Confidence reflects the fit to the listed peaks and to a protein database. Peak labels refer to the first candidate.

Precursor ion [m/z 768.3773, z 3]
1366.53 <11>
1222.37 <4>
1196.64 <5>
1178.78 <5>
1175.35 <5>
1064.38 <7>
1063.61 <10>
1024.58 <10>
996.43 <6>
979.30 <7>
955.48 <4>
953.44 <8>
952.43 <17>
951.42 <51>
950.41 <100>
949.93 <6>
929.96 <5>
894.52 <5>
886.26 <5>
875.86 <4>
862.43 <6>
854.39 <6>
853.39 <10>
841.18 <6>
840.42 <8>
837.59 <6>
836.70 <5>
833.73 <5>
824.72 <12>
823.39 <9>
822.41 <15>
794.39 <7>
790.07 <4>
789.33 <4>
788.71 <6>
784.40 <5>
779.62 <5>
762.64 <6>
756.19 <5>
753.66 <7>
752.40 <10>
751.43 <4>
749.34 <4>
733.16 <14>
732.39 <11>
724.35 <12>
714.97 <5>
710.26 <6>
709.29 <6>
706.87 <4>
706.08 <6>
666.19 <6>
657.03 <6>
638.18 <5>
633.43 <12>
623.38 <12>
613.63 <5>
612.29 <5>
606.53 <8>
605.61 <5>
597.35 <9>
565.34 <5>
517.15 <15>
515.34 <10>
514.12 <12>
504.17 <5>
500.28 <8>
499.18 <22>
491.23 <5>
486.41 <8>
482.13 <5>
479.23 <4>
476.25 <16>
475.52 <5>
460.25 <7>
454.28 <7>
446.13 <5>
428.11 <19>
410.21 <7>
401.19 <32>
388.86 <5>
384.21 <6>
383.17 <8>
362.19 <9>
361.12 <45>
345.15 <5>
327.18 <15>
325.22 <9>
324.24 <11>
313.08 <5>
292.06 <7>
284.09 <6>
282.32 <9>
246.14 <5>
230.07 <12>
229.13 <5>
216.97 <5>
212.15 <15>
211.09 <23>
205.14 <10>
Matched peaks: 361.12 y2; 476.25 y3; 623.38 y4; 752.40 y5; 853.39 y6; 950.41 y7; 1063.61 y8; 633.43 y10^2; 1366.53 y11; 732.39 y12^2; 216.97 b2; 345.15 b3; 446.13 b4; 517.15 b5; 840.42 b8; 327.18 b3-H2O; 428.11 b4-H2O; 499.18 b5-H2O; 597.35 b6-NH3; 709.29 b7-H2O; 822.41 b8-H2O; 362.19 y2 M+1; 500.28 b5-H2O M+1; 823.39 b8-H2O M+1; 854.39 y6 M+1; 951.42 y7 M+1
Candidates:
- DTQTAPILPTSDLPTEFDWR (0.99)
Molecular formula: C103H155N25O35 | Theoretical neutral mass: 2302.1117 Da | Mass error: -0.7 ppm | Intensity explained: 46% | Bond coverage: 14 of 19 | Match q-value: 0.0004 | Neutral mass: 2302.110 Da | Stretches of unproven order: D1-T2, P6-L8, S11-D12, W19-R20

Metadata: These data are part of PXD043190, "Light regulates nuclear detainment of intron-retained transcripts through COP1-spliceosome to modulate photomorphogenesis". Species of origin: Arabidopsis thaliana. Conditions of this sample: genotype: DCS6 overexpression (YFP tag); treatment: immunoprecipitation bait DCS6 (YFP tag). Proteins were digested with trypsin. The spectra come from Orbitrap Fusion, and fragmentation was by HCD. Fragment masses are of low resolution, good to about 0.5 m/z.